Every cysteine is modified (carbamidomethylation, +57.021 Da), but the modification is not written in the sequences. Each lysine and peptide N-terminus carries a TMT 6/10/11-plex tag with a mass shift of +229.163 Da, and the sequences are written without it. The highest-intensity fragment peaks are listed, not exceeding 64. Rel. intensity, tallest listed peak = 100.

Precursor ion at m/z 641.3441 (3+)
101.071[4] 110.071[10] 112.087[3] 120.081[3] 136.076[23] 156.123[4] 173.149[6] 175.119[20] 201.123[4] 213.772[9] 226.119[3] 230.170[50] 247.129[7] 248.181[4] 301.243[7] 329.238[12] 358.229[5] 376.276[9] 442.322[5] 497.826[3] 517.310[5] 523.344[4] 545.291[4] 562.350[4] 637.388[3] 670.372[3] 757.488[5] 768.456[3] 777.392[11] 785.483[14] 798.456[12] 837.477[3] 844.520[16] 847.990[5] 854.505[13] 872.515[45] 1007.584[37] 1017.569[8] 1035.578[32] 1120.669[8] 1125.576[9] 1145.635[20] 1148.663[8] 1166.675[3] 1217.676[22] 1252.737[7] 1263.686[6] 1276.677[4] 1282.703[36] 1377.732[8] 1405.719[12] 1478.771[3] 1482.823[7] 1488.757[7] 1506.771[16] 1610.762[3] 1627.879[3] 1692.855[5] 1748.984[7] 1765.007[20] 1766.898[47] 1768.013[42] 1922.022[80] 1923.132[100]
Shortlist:
1) WEGKADMETLQR | 60%
2) something unlisted | 40%
Neutral mass: 1921.010 Da
Peak identities:
- 175.12: y1
- 517.31: y4
- 777.39: y6
- 1377.73: y10
- 545.29: b2
- 1145.64: b6
- 1276.68: b7
- 1405.72: b8
- 1506.77: b9
- 1488.76: b9-H2O
- 1478.77: a9
- 1922.02: parent
- 101.07: imm Q
- 112.09: imm R-NH3
- 230.17: intact tag

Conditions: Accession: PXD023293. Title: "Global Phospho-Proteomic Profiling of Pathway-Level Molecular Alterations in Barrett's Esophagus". Sample: Homo sapiens. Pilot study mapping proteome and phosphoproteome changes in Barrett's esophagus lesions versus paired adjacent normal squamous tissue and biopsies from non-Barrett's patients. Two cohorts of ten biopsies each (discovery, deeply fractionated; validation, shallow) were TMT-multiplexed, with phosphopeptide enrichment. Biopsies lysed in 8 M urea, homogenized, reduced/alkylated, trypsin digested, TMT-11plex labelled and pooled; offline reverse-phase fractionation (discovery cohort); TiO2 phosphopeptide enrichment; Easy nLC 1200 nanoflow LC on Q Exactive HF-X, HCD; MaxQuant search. Conditions of this sample: material: esophageal biopsy; multiplexed: Barrett's esophagus, paired adjacent normal and non-Barrett's control biopsies. The digest was prepared with trypsin. Mass spectrometer used: Q Exactive HF-X. Fragment peaks have been charge-reduced to 1+ wherever their charge could be determined.